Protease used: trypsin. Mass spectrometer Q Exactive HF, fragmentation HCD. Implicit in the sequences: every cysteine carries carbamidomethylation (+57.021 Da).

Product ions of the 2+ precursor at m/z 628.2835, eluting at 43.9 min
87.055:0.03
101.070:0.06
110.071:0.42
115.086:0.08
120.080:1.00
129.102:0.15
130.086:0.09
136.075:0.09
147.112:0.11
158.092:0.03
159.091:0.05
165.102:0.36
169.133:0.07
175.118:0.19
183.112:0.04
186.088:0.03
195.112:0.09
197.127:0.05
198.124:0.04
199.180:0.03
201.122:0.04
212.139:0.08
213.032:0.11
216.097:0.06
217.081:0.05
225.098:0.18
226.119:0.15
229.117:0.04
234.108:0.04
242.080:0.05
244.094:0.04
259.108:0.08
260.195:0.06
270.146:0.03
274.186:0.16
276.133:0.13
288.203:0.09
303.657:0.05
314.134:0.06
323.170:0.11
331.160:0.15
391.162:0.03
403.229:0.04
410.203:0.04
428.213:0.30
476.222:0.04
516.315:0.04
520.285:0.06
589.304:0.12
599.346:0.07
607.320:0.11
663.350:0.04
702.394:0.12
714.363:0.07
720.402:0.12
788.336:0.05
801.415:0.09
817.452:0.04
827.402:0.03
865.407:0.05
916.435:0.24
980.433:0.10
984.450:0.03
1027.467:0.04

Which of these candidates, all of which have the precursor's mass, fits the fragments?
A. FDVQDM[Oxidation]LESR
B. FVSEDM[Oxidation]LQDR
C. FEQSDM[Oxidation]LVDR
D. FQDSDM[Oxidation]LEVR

D
Matching the b and y ions to the spectrum gives 1 for A, 1 for B, 1 for C and 9 for D.

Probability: 99%
Assigned peaks: y1 at 175.118; y2 at 274.186; y3 at 403.229; y4 at 516.315; y5 at 663.350; y7 at 865.407; y8 at 980.433; b2 at 276.133; b3 at 391.162; y1-NH3 at 158.092; y5-CH4SO at 599.346; y5-H2O^2+ at 323.170; y8-CH4SO at 916.435; b2-NH3 at 259.108; immonium Q at 101.070; immonium F at 120.080